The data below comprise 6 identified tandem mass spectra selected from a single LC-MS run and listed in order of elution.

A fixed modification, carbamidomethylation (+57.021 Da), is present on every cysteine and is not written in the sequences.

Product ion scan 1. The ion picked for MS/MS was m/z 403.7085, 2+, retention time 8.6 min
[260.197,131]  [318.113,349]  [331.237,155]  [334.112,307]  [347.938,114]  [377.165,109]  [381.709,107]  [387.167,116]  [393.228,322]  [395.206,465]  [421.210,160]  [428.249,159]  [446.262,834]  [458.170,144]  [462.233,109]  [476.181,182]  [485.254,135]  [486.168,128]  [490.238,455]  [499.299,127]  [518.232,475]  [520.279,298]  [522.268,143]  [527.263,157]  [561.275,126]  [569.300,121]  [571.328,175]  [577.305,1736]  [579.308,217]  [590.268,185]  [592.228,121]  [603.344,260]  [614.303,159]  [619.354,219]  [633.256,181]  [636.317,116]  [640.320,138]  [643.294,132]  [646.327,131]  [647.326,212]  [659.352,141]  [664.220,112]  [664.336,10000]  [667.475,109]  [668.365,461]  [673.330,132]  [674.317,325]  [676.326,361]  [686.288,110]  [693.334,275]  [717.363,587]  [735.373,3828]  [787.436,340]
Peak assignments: 664.336 is y6, 735.373 is y7, 577.305 is y5, 446.262 is y4, 717.363 is y7-H2O, 318.113 is internal MDA, 476.181 is b5, 428.249 is y4-H2O, 331.237 is y3, 458.170 is b5-H2O, 260.197 is y2, 646.327 is y6-H2O
Match: AASMDAIK [0.99]

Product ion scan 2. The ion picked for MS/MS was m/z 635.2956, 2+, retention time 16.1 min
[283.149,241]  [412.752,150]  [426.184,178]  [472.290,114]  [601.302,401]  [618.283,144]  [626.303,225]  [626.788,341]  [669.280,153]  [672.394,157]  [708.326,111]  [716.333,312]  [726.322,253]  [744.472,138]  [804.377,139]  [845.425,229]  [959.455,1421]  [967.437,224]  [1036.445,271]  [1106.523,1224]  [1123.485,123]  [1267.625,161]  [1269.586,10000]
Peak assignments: 1269.586 is p, 959.455 is y8, 1106.523 is y9, 601.302 is y5, 626.788 is p-NH3++, 716.333 is y6, 1036.445 is b8, 726.322 is b6, 283.149 is a2, 626.303 is p-H2O++, 669.280 is b5, 1123.485 is b9
Match: YFDKDGYFSK [0.99]

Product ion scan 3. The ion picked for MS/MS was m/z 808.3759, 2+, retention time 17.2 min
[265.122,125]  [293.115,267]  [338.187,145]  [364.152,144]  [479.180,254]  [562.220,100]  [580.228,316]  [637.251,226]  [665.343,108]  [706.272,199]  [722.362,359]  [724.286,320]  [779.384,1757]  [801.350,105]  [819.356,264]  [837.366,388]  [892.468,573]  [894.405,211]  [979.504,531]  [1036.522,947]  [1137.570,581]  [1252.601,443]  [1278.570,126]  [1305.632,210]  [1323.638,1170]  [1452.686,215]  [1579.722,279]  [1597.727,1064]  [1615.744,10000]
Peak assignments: 1615.744 is p, 779.384 is y7, 1323.638 is y13, 1036.522 is y10, 1137.570 is y11, 892.468 is y8, 979.504 is y9, 1252.601 is y12, 837.366 is b8, 722.362 is y6, 724.286 is b7, 580.228 is b5, 293.115 is b2, 819.356 is b8-H2O, 479.180 is b4, 637.251 is b6, 1452.686 is y14, 1305.632 is y13-H2O, 706.272 is b7-H2O, 338.187 is y2, 364.152 is b3, 1278.570 is b13, 265.122 is a2, 665.343 is y5, 562.220 is b5-H2O
Match: YEADTGSLGGNNVYR [0.99]

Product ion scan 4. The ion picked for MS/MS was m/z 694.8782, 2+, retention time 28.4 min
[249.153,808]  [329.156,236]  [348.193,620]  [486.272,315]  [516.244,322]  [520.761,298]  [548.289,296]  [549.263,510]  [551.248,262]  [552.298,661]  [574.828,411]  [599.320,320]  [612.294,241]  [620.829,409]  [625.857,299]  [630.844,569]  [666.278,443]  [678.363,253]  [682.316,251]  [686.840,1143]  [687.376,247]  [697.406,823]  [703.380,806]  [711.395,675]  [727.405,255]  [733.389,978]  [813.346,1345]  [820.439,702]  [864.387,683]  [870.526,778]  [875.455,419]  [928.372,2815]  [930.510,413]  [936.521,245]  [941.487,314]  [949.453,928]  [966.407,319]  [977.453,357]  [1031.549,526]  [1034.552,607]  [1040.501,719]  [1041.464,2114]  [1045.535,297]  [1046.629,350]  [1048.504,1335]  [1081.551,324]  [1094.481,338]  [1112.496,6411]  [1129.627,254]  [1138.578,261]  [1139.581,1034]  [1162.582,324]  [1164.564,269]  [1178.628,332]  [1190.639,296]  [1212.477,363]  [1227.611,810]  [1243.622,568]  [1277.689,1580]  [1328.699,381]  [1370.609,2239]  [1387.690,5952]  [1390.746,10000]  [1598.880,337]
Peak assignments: 733.389 is y7, 949.453 is y9, 552.298 is b5-NH3, 549.263 is y5, 1162.582 is y11, 727.405 is b7
Match: LLNVESAISAESR [0.90]

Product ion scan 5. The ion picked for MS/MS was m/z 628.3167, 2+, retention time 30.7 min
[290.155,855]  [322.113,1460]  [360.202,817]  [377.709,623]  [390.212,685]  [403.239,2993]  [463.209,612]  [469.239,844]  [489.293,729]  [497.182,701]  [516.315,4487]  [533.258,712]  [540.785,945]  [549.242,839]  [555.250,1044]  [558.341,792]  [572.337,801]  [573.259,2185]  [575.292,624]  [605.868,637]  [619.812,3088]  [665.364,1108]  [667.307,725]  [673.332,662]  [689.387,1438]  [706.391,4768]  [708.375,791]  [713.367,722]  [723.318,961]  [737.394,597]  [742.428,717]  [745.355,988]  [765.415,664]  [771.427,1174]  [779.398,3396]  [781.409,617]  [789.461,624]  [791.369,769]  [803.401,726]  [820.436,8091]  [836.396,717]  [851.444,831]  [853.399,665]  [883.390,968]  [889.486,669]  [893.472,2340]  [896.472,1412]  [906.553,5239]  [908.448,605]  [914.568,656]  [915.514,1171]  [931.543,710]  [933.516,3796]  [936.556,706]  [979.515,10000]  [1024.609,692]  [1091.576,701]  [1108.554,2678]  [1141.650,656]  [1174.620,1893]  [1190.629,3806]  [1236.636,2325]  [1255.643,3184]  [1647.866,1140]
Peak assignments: 979.515 is y8, 779.398 is y6, 619.812 is p-NH3++, 1108.554 is y9, 573.259 is b5-H2O
Match: FESLNEELFK [0.90]

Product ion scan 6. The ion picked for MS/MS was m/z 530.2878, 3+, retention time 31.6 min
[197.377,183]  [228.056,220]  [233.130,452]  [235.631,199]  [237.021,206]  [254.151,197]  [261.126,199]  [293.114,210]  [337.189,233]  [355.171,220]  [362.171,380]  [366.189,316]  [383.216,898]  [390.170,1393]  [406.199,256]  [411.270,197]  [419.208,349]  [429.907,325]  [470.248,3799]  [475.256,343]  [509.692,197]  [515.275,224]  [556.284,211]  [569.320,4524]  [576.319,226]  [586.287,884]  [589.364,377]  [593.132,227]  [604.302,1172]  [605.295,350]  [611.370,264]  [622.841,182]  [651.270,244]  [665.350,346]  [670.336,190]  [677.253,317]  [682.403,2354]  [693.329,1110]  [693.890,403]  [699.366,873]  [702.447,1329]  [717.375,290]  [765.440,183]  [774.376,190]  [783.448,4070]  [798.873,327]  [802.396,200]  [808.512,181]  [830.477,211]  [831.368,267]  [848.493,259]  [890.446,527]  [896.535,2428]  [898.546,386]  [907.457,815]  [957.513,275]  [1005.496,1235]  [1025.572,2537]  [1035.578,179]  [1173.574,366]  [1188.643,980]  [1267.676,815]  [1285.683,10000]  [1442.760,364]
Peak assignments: 1285.683 is y11, 569.320 is y5, 783.448 is y7, 470.248 is y4, 1025.572 is y9, 896.535 is y8, 682.403 is y6, 390.170 is internal PYE, 604.302 is internal PYELT, 693.329 is b6, 1188.643 is y10, 383.216 is y3, 907.457 is b8, 1267.676 is y11-H2O, 233.130 is internal PY-CO, 366.189 is y3-NH3, 406.199 is internal YEL, 293.114 is internal YE, 261.126 is internal PY, 235.631 is y4++, 254.151 is internal GVP, 765.440 is y7-H2O
Match: FGVPYELTIVSAHR [0.99]

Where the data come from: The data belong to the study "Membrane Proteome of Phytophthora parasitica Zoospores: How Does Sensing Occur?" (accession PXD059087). The sample material stems from Phytophthora nicotianae. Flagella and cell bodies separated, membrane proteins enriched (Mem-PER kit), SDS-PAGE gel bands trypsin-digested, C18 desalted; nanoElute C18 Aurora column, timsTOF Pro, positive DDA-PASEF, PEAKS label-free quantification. Sample details: material: zoospore flagella membrane fraction; time: zoospore stage; medium: V8 liquid medium, then 2% water agar for 7 days, zoospores released in water; extract: membrane-enriched (Mem-PER), SDS-PAGE gel band in-gel tryptic digest. The protease here was trypsin. MS instrument: timsTOF Pro.